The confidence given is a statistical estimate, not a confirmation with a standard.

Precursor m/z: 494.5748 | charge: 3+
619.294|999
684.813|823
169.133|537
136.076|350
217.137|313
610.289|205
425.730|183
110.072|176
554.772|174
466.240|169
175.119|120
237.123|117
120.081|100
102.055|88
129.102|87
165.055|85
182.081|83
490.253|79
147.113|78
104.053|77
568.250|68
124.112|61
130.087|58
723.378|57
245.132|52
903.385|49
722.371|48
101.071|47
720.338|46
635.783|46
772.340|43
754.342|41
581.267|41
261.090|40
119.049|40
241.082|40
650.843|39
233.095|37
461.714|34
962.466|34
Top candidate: LMEEELRDYQR (very high)
Mass error: +3.1 ppm; Matched intensity: 67%; Measured neutral mass: 1480.703 Da; Stretches of unproven order: L6-R7, Y9-Q10
Interpreted peaks:
ion	m/z
Q immonium	101.07
E immonium	102.06
M immonium	104.05
Y immonium	136.08
y1+	175.12
a2+	217.14
internal ME-CO	233.10
b2+	245.13
internal ME	261.09
y6++	425.73
y3+	466.24
y7++	490.25
y8++	554.77
y4+	581.27
y9-H2O++	610.29
y9++	619.29
y10++	684.81
y5-NH3+	720.34
y7-NH3+	962.47

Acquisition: organism=Homo sapiens. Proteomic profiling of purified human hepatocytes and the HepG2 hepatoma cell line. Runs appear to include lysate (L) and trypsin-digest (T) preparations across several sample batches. Recorded for this sample: method: Q Exactive, LC-MS/MS. The protease here was trypsin. Method used for fragmentation: HCD.